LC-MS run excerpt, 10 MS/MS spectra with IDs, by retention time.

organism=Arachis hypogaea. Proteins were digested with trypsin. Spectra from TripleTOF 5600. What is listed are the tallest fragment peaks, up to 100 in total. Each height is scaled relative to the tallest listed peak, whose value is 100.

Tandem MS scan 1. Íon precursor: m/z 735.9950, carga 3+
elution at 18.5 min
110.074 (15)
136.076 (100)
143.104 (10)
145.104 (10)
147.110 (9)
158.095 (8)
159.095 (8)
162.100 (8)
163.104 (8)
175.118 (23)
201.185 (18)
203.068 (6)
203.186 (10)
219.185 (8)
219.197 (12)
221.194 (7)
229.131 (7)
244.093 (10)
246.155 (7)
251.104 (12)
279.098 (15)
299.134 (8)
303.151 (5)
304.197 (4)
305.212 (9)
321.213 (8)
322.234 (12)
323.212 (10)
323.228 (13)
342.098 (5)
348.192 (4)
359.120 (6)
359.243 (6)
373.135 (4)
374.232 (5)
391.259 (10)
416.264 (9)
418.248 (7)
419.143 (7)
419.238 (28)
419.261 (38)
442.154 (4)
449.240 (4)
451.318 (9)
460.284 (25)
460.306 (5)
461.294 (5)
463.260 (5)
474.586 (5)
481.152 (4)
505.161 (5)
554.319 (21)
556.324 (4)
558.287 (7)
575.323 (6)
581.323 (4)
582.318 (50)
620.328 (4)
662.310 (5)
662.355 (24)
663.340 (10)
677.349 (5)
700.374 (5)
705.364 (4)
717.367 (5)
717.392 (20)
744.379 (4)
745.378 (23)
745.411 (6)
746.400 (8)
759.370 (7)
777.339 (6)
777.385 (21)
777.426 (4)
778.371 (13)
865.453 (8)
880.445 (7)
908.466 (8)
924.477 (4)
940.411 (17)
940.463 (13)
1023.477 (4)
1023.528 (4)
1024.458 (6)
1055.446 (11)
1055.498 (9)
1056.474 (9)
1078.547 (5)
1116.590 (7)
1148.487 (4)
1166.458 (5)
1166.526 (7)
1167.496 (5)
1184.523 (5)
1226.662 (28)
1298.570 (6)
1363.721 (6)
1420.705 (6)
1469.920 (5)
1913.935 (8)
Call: [iTRAQ8plex]-NYYYDQDYDSDTLAR, near certain
Error: -7.9 ppm
Peaks accounted for: imm(Y) at 136.076; b2 at 582.318; b1 at 419.261; y4 at 460.284; y6 at 662.355; b3 at 745.378; y1 at 175.118; y7 at 777.385; a2 at 554.319; a3 at 717.392; internal YD at 279.098; internal YD-CO at 251.104; y9 at 1055.446; a1 at 391.259; internal DQ at 244.093; intact tag at 305.212; y1-NH3 at 158.095; y5-NH3 at 558.287; y7-H2O at 759.370; y2 at 246.155; internal DSDT at 419.143; y2-NH3 at 229.131; internal DS at 203.068; y5 at 575.323; internal DQD at 359.120; y11 at 1298.570; y3 at 359.243; b5 at 1023.477

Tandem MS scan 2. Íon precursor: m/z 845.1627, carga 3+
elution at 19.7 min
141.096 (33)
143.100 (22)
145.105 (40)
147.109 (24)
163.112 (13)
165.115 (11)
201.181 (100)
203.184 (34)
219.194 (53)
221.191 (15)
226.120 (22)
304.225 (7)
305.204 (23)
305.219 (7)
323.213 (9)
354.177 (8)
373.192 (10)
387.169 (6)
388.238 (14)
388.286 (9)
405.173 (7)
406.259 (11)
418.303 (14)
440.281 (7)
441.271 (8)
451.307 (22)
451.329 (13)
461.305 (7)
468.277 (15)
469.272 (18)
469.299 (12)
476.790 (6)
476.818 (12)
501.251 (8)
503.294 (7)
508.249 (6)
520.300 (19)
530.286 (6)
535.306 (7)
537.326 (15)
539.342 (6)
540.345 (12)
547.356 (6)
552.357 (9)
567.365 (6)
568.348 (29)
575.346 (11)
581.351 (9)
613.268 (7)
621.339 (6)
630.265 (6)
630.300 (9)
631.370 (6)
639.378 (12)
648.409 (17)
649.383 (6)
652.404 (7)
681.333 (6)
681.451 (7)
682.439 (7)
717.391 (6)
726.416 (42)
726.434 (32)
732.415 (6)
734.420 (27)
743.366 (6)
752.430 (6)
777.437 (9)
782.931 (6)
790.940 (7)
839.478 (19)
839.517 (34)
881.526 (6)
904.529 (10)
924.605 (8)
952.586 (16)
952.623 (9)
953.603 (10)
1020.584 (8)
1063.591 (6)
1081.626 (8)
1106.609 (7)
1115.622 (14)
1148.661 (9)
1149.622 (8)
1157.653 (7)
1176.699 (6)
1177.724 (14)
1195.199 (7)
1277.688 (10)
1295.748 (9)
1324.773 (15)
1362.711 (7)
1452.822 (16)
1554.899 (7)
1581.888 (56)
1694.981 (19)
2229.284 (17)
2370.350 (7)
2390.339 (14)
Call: [iTRAQ8plex]-TNK[iTRAQ8plex]PQFQEIISSTK[iTRAQ8plex], near certain
Error: -0.7 ppm
Peaks accounted for: b8 at 1581.888; y5 at 839.517; y4 at 726.434; b2 at 520.300; precursor-NH3+++ at 839.478; b9 at 1694.981; b7 at 1452.822; b3 at 952.586; b6 at 1324.773; b5 at 1177.724; b1 at 406.259; b10++ at 904.529; y2 at 552.357; a3 at 924.605; y7 at 1081.626; internal FQE at 405.173; internal PQFQEI at 743.366; b8-NH3++ at 782.931

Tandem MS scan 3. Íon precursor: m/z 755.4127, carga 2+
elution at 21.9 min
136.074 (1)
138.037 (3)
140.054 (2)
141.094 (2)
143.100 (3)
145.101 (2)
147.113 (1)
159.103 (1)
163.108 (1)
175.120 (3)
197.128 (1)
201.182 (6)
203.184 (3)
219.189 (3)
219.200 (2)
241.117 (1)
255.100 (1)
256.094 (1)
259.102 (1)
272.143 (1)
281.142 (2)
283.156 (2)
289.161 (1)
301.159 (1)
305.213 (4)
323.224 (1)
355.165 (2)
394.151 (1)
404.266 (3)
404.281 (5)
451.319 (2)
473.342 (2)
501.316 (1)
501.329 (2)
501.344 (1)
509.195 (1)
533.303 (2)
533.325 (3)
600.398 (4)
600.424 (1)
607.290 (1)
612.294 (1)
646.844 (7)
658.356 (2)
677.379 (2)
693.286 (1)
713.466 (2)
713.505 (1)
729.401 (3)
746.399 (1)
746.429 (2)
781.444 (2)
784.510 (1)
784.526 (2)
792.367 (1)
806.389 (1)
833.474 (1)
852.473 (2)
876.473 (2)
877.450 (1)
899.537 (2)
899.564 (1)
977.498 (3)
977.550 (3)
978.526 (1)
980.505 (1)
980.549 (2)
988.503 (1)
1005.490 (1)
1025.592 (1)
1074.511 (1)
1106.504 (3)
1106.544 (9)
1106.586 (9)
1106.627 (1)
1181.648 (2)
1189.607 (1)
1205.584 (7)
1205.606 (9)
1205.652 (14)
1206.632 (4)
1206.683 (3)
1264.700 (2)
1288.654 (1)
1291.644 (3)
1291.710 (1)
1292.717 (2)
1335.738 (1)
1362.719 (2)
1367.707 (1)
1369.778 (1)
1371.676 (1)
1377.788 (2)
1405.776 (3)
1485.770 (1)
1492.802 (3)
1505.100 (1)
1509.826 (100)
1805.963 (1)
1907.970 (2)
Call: [iTRAQ8plex]-VETFAQLQNR, very likely
Error: -9.6 ppm
Peaks accounted for: precursor at 1509.826; y9 at 1106.544; b1 at 404.281; intact tag at 305.213; y1 at 175.120; y6 at 729.401; y8 at 977.498; b2 at 533.325; y7 at 876.473; b5 at 852.473; y5 at 658.356; b6 at 980.549; b4 at 781.444; precursor-H2O++ at 746.429; y2 at 289.161; b9 at 1335.738

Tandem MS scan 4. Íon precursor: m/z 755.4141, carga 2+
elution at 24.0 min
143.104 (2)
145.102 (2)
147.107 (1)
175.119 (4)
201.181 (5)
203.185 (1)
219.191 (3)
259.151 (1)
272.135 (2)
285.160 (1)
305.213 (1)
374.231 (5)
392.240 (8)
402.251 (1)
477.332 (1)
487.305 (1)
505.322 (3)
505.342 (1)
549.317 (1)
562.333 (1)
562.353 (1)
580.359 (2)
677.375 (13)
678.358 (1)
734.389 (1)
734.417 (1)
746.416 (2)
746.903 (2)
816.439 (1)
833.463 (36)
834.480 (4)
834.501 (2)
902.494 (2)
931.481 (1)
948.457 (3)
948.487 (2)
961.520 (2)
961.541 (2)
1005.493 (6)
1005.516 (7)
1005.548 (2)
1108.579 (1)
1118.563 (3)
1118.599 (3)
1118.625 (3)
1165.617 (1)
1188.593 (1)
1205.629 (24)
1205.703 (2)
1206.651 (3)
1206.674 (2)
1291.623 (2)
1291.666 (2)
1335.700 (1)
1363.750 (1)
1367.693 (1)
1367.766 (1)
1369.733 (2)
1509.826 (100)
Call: [iTRAQ8plex]-SIGNGVEFLNR, near certain
Error: -7.8 ppm
Peaks accounted for: precursor at 1509.826; b1 at 392.240; y9 at 1005.516; y1 at 175.119; y10 at 1118.599; b2 at 505.322; y8 at 948.487; precursor-NH3++ at 746.903; precursor-H2O++ at 746.416; y2-NH3 at 272.135; b7 at 961.520; y5 at 678.358; y4 at 549.317; intact tag at 305.213; b3 at 562.353; y3 at 402.251; y7-H2O at 816.439; y8-NH3 at 931.481; b10 at 1335.700; a2 at 477.332; b8 at 1108.579

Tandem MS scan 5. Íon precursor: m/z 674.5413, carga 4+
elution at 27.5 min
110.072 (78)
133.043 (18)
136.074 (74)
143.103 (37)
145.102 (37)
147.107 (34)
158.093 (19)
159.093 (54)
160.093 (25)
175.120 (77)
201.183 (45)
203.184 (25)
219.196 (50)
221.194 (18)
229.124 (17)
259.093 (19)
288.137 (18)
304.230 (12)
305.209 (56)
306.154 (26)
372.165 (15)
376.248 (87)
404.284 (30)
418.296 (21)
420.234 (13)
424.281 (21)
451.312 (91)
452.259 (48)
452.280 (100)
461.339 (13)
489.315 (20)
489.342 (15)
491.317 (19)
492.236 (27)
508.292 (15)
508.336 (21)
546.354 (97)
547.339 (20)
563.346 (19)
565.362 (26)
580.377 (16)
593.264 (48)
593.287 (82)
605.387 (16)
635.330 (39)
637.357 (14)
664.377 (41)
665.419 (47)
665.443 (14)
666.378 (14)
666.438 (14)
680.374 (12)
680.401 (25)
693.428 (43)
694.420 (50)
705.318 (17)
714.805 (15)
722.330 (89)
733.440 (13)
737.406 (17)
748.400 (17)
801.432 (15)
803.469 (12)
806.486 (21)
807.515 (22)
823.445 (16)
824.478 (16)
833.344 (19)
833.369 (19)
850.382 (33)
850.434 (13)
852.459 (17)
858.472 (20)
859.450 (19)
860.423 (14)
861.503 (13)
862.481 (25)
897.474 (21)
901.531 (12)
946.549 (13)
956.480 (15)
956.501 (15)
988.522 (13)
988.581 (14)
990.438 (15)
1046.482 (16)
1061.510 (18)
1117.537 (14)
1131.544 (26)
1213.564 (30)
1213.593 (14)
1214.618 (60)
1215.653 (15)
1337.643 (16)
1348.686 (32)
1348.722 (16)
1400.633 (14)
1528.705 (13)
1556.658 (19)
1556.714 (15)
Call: [iTRAQ8plex]-FIDGC[Carbamidomethyl]YAHC[Carbamidomethyl]QMGTQETWMR, near certain
Error: -14.6 ppm
Peaks accounted for: b1 at 452.280; y5 at 722.330; y4 at 593.287; imm(H) at 110.072; y1 at 175.120; imm(Y) at 136.074; imm(W) at 159.093; y6 at 850.382; y3 at 492.236; b2 at 565.362; b7 at 1131.544; y2 at 306.154; b3 at 680.401; a1 at 424.281; y6-NH3 at 833.369; y1-NH3 at 158.093; y4-H2O++ at 288.137; imm(C(cam)) at 133.043; b4 at 737.406; b10 at 1556.714; y8-H2O at 990.438; internal YAH at 372.165; a10 at 1528.705

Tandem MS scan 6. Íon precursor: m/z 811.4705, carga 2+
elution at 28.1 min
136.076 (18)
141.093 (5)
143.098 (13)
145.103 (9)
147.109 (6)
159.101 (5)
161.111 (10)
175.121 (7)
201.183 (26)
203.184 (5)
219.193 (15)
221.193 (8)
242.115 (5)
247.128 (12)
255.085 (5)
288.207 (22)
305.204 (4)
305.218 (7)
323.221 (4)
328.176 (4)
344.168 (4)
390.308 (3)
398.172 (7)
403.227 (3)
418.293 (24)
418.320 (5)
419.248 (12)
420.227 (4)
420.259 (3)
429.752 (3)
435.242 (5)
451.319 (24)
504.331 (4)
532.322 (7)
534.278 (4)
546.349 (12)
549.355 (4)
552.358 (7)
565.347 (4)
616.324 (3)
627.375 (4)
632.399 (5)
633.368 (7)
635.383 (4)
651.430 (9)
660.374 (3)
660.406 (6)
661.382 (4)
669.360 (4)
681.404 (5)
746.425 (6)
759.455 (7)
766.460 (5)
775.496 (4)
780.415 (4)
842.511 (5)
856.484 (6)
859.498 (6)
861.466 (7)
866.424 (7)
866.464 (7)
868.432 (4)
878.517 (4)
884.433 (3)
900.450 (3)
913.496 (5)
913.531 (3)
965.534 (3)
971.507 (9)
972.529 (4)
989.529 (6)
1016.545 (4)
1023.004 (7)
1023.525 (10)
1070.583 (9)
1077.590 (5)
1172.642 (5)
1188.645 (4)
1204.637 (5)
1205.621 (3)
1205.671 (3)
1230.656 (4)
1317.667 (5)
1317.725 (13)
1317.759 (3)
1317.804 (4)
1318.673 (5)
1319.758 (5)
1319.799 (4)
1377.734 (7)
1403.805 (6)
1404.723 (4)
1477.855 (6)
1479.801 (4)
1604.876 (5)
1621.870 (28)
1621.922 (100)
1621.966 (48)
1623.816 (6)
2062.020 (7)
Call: [iTRAQ8plex]-LQYFDVTK[iTRAQ8plex], near certain
Error: -4.4 ppm
Peaks accounted for: precursor at 1621.922; y1 at 451.319; b1 at 418.293; imm(Y) at 136.076; b2 at 546.349; b5 at 971.507; y3 at 651.430; b6 at 1070.583; y2 at 552.358; b4 at 856.484; y4 at 766.460; y7 at 1204.637; y5 at 913.531; a1 at 390.308

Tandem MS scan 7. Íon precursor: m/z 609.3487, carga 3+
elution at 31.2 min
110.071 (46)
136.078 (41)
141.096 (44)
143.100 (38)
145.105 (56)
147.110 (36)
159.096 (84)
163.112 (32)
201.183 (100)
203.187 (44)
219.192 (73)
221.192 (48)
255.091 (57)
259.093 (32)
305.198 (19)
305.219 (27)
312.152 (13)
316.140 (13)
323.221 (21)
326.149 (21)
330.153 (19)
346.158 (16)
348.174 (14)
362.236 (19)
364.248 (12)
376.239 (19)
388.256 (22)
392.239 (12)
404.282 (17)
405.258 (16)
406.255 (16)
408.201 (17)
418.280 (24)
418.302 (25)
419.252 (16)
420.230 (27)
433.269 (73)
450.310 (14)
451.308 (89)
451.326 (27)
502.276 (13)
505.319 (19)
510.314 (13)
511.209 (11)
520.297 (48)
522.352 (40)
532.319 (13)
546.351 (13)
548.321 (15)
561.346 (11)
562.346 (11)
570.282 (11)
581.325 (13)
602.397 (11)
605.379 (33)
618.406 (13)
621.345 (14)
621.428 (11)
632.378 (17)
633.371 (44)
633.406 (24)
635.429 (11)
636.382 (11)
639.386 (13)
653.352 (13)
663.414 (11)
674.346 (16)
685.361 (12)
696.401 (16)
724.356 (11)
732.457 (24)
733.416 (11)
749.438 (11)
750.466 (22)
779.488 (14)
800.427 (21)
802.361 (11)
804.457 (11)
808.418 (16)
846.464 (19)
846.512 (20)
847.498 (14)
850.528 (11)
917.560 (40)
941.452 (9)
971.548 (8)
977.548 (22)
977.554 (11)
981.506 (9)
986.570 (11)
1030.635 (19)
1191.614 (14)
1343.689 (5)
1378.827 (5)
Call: [iTRAQ8plex]-TNIVNMVDIAK[iTRAQ8plex], very likely
Error: -19.2 ppm
Peaks accounted for: b2 at 520.297; y2 at 522.352; y1 at 451.326; b4 at 732.457; y4 at 750.466; b6 at 977.548; b5 at 846.512; b1 at 406.255; b8 at 1191.614; y3-NH3 at 618.406; y3 at 635.429

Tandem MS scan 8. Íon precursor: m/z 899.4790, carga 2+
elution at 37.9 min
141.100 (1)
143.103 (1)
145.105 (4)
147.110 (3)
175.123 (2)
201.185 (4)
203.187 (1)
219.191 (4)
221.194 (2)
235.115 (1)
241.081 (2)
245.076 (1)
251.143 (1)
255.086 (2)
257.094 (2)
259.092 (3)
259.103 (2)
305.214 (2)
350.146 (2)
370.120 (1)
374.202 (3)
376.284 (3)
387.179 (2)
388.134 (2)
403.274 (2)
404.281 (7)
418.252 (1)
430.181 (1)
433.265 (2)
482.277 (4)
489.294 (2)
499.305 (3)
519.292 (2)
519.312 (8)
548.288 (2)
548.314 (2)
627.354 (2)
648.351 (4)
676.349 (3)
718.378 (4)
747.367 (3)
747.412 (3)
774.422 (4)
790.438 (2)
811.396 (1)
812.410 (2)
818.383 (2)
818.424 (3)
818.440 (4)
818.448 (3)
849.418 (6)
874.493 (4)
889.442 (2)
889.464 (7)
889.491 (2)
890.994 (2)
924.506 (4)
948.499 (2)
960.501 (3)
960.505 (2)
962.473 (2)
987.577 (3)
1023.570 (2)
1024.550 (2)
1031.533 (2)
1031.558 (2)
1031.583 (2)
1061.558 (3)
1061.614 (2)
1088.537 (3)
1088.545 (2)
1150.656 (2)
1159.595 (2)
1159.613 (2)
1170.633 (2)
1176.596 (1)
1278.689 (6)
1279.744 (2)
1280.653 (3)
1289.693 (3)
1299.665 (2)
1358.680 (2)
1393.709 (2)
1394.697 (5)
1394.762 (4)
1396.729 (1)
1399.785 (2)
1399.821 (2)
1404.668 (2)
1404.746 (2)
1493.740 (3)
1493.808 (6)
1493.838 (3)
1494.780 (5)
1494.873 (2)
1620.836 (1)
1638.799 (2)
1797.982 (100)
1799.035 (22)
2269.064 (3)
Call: [iTRAQ8plex]-VDEYIVFQPLDR, very likely
Error: -10.1 ppm
Peaks accounted for: precursor at 1797.982; b2 at 519.312; b1 at 404.281; y11 at 1394.697; y4-H2O at 482.277; b3 at 648.351; y7 at 874.493; b5 at 924.506; y8 at 987.577; a1 at 376.284; intact tag at 305.214; b6 at 1023.570; b7 at 1170.633

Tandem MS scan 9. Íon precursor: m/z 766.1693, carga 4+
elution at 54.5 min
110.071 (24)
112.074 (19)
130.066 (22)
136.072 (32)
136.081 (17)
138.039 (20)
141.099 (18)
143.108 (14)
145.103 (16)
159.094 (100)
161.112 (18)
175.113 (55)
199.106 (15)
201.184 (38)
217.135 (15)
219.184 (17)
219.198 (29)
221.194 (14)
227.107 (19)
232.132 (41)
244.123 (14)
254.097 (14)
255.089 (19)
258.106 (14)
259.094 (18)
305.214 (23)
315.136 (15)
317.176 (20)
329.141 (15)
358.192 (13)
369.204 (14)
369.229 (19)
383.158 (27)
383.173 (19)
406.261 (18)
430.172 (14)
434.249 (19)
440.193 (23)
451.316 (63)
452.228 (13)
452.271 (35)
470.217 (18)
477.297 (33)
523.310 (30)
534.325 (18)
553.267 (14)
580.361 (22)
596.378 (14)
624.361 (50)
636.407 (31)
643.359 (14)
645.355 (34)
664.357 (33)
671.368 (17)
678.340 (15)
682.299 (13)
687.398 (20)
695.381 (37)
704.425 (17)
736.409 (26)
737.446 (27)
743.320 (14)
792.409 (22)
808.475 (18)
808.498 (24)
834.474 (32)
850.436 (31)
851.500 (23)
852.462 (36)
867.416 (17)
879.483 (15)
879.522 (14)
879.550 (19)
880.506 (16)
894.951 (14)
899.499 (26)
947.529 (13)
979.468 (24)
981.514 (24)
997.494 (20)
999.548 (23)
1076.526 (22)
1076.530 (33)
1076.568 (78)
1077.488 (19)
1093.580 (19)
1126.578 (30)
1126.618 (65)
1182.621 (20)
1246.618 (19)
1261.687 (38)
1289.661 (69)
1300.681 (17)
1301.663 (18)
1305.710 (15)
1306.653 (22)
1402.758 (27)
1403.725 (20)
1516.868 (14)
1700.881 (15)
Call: [iTRAQ8plex]-TQHLDLNYLLSNVGLPEWSSTTIR, near certain
Error: +9.6 ppm; Source protein: glutamate synthase (ferredoxin) (Ahy_A06g026891, A0A445CLY7); Protein positions: 1316-1339; Protein's organism: Arachis hypogaea
Peaks accounted for: imm(W) at 159.094; b8 at 1289.661; b7 at 1126.618; b8++ at 645.355; y9 at 1076.530; y6 at 664.357; imm(Y) at 136.072; y7 at 850.436; b9 at 1402.758; b5 at 899.499; imm(H) at 110.071; y8 at 979.468; y11 at 1246.618; b2 at 534.325; b1 at 406.261; b3 at 671.368

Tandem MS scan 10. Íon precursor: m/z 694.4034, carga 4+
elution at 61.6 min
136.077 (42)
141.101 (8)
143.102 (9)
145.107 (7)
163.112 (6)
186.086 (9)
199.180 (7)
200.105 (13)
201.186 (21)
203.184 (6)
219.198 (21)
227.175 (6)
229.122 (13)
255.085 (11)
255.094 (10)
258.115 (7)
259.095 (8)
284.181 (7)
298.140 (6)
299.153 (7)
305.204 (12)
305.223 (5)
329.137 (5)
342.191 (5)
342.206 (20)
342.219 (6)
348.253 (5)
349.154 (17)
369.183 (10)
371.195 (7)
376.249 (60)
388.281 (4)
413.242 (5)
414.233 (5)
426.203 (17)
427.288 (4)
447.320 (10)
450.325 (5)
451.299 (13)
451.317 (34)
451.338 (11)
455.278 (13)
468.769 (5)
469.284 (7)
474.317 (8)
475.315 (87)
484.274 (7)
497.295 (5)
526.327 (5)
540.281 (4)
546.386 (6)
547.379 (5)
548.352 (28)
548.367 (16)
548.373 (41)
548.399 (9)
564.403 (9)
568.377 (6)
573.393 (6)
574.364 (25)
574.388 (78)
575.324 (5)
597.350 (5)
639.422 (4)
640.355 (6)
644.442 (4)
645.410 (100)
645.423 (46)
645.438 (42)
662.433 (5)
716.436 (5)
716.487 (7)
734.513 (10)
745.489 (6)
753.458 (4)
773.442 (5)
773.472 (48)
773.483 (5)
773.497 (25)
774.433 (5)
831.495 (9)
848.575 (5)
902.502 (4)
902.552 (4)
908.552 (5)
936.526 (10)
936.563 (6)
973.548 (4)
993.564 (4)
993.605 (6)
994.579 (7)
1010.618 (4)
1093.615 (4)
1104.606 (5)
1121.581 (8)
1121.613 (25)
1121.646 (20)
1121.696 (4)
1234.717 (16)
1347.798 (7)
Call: [iTRAQ8plex]-AVVAQYGQIIIDLLAADAPPK[iTRAQ8plex], near certain
Error: -12.9 ppm; Source protein: Aspartic proteinase (Ahy_A01g000771, A0A445EL42); Protein positions: 371-391; Protein's organism: Arachis hypogaea
Peaks accounted for: b2 at 475.315; b3 at 574.388; b1 at 376.249; b4 at 645.423; imm(Y) at 136.077; y2 at 548.373; y1 at 451.317; b8 at 1121.613; internal QYG at 349.154; b9 at 1234.717; a2 at 447.320; y5 at 831.495; b10 at 1347.798; internal LAAD at 371.195; b6 at 936.563; a3 at 546.386; a5 at 745.489; b5 at 773.483; internal DLLA at 413.242; a1 at 348.253; b8-NH3 at 1104.606; a6 at 908.552; y7 at 973.548; b7 at 993.564